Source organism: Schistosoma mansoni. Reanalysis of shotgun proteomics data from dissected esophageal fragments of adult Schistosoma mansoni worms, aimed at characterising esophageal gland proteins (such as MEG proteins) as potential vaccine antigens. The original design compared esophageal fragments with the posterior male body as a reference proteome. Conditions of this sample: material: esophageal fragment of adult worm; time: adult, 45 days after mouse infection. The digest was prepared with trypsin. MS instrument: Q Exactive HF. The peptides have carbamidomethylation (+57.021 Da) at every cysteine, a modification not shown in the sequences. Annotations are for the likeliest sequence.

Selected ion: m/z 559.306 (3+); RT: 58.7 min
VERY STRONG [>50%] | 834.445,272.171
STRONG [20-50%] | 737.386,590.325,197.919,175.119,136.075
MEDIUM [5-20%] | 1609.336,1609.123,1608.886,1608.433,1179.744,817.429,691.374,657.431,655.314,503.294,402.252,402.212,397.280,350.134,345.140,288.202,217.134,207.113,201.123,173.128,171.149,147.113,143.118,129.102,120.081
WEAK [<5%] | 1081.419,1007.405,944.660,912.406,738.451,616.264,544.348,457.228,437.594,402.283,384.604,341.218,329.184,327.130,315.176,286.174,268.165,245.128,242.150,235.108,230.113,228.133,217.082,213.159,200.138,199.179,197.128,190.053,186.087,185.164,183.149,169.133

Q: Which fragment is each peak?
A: 120.08 -> immonium F, 171.15 -> a2, 175.12 -> y1, 268.17 -> b3-H2O, 286.17 -> b3, 288.20 -> y2, 327.13 -> internal QTD-H2O, 329.18 -> internal SIQ, 345.14 -> internal QTD, 503.29 -> y4, 590.33 -> y5, 737.39 -> y6, 834.45 -> y7

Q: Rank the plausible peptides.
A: VVSIQTDVPFSTNIR
Confidence in the match: 0.99